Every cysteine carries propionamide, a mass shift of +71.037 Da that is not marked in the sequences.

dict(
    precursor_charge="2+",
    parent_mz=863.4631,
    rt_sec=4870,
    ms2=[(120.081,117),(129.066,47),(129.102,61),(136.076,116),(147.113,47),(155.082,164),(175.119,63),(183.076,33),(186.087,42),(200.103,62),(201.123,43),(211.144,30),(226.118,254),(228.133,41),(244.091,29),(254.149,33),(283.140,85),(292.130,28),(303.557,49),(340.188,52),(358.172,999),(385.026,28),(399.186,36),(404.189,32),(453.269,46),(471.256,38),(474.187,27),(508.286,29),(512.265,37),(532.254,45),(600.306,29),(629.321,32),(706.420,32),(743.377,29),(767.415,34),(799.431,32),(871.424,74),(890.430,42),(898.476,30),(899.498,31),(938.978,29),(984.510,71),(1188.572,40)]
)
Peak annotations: {"F immonium": 120.081, "GA internal": 129.066, "PG internal": 155.082, "b2-NH3": 183.076, "y3-H2O": 186.087, "b2": 200.103, "IP internal": 211.144, "QP internal": 226.118, "GQP internal": 283.140, "PEI internal": 340.188, "y5": 358.172, "b4": 404.189, "PEIL internal": 453.269, "y6": 471.256, "b5": 532.254, "y8": 629.321, "b8": 871.424, "b9": 984.510}
Match: AQFGQPEILIGTIPGAGG, 90%
Modified residues: none
Molecular formula: C78H124N20O24
Monoisotopic mass: 1724.9097 Da
Precursor error: +1.1 ppm
Share of listed intensity explained: 69%
Bonds covered: 8 of 17
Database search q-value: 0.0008
Observed mass: 1724.912 Da

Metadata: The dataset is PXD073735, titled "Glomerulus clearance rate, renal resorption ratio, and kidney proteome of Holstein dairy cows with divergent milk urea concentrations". The sample was taken from Bos taurus. The protease used was trypsin. Acquisition was done on Q Exactive HF.